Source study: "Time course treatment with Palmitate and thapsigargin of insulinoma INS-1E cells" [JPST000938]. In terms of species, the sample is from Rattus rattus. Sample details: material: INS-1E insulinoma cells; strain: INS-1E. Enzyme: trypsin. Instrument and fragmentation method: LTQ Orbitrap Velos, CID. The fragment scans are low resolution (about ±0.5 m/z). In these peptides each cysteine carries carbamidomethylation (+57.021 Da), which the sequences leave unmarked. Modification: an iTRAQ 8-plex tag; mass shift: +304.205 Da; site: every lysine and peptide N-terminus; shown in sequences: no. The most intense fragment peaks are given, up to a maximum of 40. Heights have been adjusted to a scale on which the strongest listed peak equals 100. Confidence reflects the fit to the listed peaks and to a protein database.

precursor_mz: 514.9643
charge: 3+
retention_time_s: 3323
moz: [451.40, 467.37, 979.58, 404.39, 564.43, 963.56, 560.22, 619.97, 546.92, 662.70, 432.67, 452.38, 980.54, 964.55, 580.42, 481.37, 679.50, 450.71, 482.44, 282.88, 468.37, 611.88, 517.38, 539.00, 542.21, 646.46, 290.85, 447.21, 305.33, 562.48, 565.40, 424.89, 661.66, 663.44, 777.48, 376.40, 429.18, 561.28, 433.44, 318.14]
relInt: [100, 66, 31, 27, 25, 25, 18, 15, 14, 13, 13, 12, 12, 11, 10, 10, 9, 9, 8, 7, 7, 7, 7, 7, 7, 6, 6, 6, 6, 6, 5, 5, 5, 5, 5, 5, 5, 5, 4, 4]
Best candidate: QM(+15.99)VANVEK (tentative); alternatively M(+15.99)QVANIDK (speculative)
The fragments do not clearly separate these candidates.
Assigned peaks, taking the likeliest candidate:
451.40,y1
963.56,b6 or y6
546.92,b7 2+ or y7-H2O 2+
432.67,b5 2+ or y5 2+
452.38,y1 isotope
580.42,y2
679.50,y3